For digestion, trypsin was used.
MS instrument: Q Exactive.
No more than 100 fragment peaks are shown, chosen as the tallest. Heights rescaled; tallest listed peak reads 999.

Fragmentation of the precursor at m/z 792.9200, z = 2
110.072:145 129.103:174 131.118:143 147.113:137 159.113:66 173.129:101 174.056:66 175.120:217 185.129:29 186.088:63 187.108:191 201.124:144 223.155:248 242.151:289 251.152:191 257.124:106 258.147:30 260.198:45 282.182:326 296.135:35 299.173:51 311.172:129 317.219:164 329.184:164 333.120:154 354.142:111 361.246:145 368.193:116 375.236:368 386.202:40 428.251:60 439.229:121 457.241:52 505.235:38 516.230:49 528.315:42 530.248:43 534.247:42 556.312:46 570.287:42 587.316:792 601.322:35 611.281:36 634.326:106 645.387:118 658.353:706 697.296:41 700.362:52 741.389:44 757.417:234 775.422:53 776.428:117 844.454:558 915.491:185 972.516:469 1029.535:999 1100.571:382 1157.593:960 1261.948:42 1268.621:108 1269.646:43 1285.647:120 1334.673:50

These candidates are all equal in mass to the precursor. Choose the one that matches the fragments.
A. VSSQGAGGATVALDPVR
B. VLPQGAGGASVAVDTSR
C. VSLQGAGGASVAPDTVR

VSLQGAGGASVAPDTVR, labeled C.

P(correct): 99%
Identified fragments: a_2 159.113, internal-SL-CO 173.129, y_1 175.120, internal-QG 186.088, b_2 187.108, internal-SL 201.124, internal-LQ 242.151, internal-QGA 257.124, internal-ASV 258.147, b_3-H2O 282.182, internal-LQG 299.173, internal-SLQ-H2O 311.172, internal-SLQ 329.184, y_3 375.236, internal-SLQG 386.202, b_4 428.251, a_6 528.315, b_6 556.312, y_5-NH3 570.287, y_5 587.316, y_14-H2O²⁺ 634.326, y_6 658.353, b_9 741.389, y_7 757.417, y_8 844.454, y_9 915.491, y_10 972.516, y_11 1029.535, y_12 1100.571, y_13 1157.593, y_14-NH3 1268.621, y_14 1285.647